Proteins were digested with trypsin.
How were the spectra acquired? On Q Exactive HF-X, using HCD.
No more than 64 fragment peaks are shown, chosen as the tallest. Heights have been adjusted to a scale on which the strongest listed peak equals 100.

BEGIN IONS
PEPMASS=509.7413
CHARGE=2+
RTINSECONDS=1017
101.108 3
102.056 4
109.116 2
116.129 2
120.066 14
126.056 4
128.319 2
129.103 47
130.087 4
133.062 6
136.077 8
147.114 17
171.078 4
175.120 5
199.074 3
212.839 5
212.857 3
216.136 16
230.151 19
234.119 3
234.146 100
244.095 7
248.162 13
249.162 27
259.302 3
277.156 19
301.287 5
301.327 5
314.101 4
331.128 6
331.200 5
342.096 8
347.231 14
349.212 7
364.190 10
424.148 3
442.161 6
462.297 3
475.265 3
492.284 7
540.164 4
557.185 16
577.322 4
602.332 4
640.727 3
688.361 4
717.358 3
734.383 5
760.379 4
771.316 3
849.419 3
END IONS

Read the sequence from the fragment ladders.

The precursor at m/z 509.7413, charge 2+, has a neutral mass of 1017.468 Da.

For the y series, read from the C-terminus and start from water plus a proton (19.018):
y1 120.066: +101.048 = T
y2 248.162: +128.096 = K
y3 349.212: +101.050 = T
y4 462.297: +113.085 = L/I
y5 577.322: +115.025 = D
Going from the last y ion to the whole peptide (MH+): 441.15 = a gap of unknown composition

For the b series, read from the N-terminus and start from a proton (1.007):
b? 199.074: +198.067 = a gap of unknown composition
b? 314.101: +115.027 = D
b? 442.161: +128.060 = Q
b? 557.185: +115.024 = D
b? 771.316: +214.131 = tentatively L/I + T, order unknown
Delta mass, final b ion to full peptide (MH+ minus water): 229.15 = tentatively K + T, order unknown

So far the sequence reads [198.067 Da]DQDLTKT, with masses in place of the unread parts. Any L could be I.

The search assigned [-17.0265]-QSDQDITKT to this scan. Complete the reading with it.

The gap of 198.067 is [-17.0265]-QS, calculated 198.064.
Peptide mass: 1017.461 Da (calculated).

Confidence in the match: firm, 99%
Annotation:
Imm-K 101.108
y1-H2O 102.056
y1 120.066
a2 171.078
b2 199.074
y2-H2O 230.151
y2 248.162
b3 314.101
internal-SDQ 331.128
y3-H2O 331.200
y3 349.212
b4-H2O 424.148
b4 442.161
y4 462.297
b5-NH3 540.164
b5 557.185
y5 577.322
y6-NH3 688.361
b7 771.316